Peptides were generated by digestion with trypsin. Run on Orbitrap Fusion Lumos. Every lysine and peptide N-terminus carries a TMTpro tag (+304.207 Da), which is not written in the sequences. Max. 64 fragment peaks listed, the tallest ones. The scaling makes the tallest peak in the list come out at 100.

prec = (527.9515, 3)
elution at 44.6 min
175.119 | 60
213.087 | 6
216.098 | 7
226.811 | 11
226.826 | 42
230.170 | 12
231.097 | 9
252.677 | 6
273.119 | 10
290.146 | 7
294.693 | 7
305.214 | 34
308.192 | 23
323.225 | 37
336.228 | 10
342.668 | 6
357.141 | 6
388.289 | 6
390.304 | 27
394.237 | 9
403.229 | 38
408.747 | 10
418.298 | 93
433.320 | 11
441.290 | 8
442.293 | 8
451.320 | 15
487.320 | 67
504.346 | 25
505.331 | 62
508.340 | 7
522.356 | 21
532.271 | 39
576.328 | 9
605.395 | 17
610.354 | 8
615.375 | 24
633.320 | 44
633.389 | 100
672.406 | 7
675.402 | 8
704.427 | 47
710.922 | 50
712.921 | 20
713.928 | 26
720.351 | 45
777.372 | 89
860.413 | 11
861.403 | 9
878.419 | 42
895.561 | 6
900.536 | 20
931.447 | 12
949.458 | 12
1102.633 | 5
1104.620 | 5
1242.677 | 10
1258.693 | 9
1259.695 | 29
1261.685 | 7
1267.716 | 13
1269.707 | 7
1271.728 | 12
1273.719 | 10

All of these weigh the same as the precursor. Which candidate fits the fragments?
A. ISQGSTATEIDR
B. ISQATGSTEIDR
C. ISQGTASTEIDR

Final answer: B, ISQATGSTEIDR.

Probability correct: 99%
Peak identities: {"175.119": "y1+", "213.087": "int. TE-H2O", "216.098": "int. SQ", "231.097": "int. TE", "273.119": "y2-NH3+", "290.146": "y2+", "305.214": "intact tag", "390.304": "a1+", "403.229": "y3+", "418.298": "b1+", "487.320": "b2-H2O+", "505.331": "b2+", "532.271": "y4+", "605.395": "a3+", "615.375": "b3-H2O+", "633.320": "y5+", "633.389": "b3+", "704.427": "b4+", "720.351": "y6+", "777.372": "y7+", "860.413": "y8-H2O+", "878.419": "y8+", "931.447": "y9-H2O+", "949.458": "y9+"}